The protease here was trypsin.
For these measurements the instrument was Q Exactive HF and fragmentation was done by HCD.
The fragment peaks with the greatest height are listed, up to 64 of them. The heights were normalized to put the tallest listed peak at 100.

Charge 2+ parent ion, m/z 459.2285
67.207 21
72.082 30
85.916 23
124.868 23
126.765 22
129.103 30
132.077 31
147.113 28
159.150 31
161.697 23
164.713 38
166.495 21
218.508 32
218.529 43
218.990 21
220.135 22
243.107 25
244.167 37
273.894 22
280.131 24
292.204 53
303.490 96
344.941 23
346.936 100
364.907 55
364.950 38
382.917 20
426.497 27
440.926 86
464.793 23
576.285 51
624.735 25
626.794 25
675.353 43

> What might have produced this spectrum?
NQVAM(+15.99)NPK, very high

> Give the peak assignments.
576.285: y5; 675.353: y6; 244.167: y2; 72.082: Imm-V; 129.103: y1-18; 147.113: y1; 243.107: b2; 280.131: y5-17^2+

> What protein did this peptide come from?
Heat shock protein 68 (Hsp68, O97125), residues 54 to 61.

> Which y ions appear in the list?
y1, y2, y5 and y6.

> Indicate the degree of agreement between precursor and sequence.
That is an error of -1.3 ppm, since the calculated m/z is 459.2291.